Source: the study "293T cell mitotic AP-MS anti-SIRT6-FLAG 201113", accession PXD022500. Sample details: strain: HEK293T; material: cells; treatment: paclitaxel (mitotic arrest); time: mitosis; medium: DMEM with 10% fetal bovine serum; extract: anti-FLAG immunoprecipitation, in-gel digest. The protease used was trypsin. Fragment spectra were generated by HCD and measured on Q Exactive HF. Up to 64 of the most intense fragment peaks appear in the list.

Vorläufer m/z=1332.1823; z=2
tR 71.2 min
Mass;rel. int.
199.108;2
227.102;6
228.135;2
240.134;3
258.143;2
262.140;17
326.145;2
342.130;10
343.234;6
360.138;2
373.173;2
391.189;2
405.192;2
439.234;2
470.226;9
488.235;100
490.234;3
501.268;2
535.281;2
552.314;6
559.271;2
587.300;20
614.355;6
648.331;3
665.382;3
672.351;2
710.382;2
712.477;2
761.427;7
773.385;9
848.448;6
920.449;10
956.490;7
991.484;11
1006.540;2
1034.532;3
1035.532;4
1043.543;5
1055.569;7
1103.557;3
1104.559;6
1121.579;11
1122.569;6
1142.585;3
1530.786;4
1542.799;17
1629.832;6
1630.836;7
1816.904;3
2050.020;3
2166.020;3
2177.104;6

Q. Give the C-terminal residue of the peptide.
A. It is lysine (K).

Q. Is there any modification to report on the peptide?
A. The answer is no.

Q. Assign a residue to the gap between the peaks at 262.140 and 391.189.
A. Delta = 129.049; match: glutamate (E) (residue mass 129.043).

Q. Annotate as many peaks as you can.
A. 262.140 [y2 +DK]; 391.189 [y3 +E]; 488.235 [y4 +P]; 587.300 [y5 +V]; 773.385 [y6 +W]; 920.449 [y7 +F]; 991.484 [y8 +A]; 1104.559 [y9 +I]; 1542.799 [y14]; 1629.832 [y15 +S]; 2050.020 [y18 +FSW]; 258.143 [b3 +ISG]; 614.355 [b6 +IKD]; 761.427 [b7 +F]; 848.448 [b8 +S]; 1034.532 [b9 +W]; 1121.579 [b10 +S]; 373.173 [y3-H2O]; 470.226 [y4-H2O]; 240.134 [b3-H2O]; 1103.557 [b10-H2O]; 1006.540 [a9]; 199.108 [internal PE-CO]; 227.102 [internal PE]; 228.135 [internal NI]; 326.145 [internal PGGN]; 342.130 [internal PED]; 405.192 [internal AFW]; 439.234 [internal PGGNI]; 552.314 [internal PGGNII]; 1630.836 [y15 13C]

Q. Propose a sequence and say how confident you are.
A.
- ISGIKDFSWSPGGNIIAFWVPEDK (confidence 0.99)

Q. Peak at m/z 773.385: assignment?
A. The signal at m/z 773.385 corresponds to y6, namely the last 6 residues (WVPEDK), charge 1+.

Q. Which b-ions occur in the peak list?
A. b3, b6, b7, b8, b9 and b10.

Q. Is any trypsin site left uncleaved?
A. The peptide has 1, after K5.

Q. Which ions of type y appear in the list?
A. y2, y3, y4, y5, y6, y7, y8, y9, y14, y15 and y18.